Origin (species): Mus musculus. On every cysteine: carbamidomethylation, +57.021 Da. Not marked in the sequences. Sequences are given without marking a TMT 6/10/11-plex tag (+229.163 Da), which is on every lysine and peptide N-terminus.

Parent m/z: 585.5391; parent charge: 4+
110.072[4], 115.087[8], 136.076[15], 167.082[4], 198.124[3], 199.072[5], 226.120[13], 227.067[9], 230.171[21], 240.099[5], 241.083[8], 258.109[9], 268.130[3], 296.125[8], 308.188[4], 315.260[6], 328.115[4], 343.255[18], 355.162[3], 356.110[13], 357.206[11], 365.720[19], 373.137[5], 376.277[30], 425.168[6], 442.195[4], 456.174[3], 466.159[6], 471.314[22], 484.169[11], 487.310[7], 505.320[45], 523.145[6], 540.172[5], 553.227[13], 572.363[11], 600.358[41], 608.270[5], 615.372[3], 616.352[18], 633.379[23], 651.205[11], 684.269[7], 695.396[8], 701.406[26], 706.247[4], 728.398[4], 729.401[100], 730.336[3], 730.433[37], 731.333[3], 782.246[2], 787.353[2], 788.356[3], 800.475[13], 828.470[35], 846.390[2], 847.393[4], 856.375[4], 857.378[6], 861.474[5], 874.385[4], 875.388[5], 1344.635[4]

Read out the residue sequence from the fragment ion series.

Precursor neutral mass is 2338.127 Da (m/z 585.5391, charge state 4+).

y series, read from the C-terminus, beginning at water plus a proton (19.018):
y1 376.277: +357.259 = K(+229.16)
y2 505.320: +129.043 = E
y3 633.379: +128.059 = Q
y4 730.433: +97.054 = P
y5 861.474: +131.041 = M
Remainder from the last y ion to MH+: 1477.66 = an open gap

From a start of one proton (1.007), the b ions read from the N-terminal end:
b1 343.255: +342.248 = L/I with the terminal +229.16
b2 471.314: +128.059 = Q
b3 600.358: +129.044 = E
b4 729.401: +129.043 = E
b5 828.470: +99.069 = V

Given the precursor mass, the b ion at 828.470 and the y ion at 861.474 break bonds that are 650.20 apart: an open gap

So far the sequence reads LQEEV{650.20}MPQEK, with masses in place of the unread parts. Leu and Ile weigh the same, so both are written L.

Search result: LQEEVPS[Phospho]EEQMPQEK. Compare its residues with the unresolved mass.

Gap 650.20 -> PS[Phospho]EEQ (650.195)
The whole peptide comes to 2338.117 Da, against 2338.127 measured.

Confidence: 0.99
Peak assignments: [(198.124, "internal-PQ-CO"), (226.120, "internal-PQ"), (230.171, "cleaved tag"), (240.099, "internal-QE-H2O"), (258.109, "internal-QE"), (308.188, "y3-H2O++"), (315.260, "a1+"), (343.255, "b1+"), (355.162, "internal-PQE"), (357.206, "y4-NH3++"), (365.720, "y4++"), (376.277, "y1+"), (471.314, "b2+"), (487.310, "y2-H2O+"), (505.320, "y2+"), (523.145, "internal-PS[Phospho]EE"), (572.363, "a3+"), (600.358, "b3+"), (615.372, "y3-H2O+"), (616.352, "y3-NH3+"), (633.379, "y3+"), (651.205, "internal-PS[Phospho]EEQ"), (701.406, "a4+"), (729.401, "b4+"), (730.433, "y4+"), (782.246, "internal-PS[Phospho]EEQM"), (800.475, "a5+"), (828.470, "b5+"), (861.474, "y5+")]